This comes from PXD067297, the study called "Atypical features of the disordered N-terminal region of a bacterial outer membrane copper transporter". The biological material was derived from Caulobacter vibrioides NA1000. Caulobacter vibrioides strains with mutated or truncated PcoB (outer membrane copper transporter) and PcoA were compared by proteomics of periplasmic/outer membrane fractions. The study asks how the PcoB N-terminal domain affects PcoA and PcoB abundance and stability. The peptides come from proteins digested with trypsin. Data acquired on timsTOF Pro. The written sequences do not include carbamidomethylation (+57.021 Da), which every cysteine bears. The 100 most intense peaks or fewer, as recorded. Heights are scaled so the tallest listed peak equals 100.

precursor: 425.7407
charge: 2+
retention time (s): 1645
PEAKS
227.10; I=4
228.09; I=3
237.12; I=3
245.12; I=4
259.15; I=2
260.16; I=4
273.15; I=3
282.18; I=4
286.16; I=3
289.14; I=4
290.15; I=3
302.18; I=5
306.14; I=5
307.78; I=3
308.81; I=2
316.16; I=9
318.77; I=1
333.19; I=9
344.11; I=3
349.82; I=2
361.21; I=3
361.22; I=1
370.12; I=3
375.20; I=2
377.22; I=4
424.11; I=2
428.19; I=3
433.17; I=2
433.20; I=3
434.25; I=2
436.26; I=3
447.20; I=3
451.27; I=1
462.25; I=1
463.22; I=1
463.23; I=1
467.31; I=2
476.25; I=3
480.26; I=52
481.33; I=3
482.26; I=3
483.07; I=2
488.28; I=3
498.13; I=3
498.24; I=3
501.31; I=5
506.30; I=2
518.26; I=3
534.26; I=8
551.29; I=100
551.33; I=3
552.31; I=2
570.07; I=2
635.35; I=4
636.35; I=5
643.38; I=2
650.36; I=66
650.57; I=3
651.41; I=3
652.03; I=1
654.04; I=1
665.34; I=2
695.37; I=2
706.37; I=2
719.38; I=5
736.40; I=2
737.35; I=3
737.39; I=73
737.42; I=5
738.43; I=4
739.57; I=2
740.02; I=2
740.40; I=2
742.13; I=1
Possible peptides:
1. LSVAFASR: 99%
PTMs: none
Formula: C38H63N11O11
Error: -4.7 ppm
Share of listed intensity explained: 67%
Backbone bonds with an ion: 5 of 7
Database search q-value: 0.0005
Species: Caulobacter vibrioides
Precursor neutral mass: 849.467 Da
Residues the ladder does not order: A6-R8
Peak identities: 245.12 = y2-NH3, 282.18 = b3-H2O, 290.15 = int AFA, 316.16 = y3-NH3, 333.19 = y3, 462.25 = y4-H2O, 463.23 = y4-NH3, 480.26 = y4, 534.26 = y5-NH3, 551.29 = y5, 650.36 = y6, 719.38 = y7-H2O, 737.39 = y7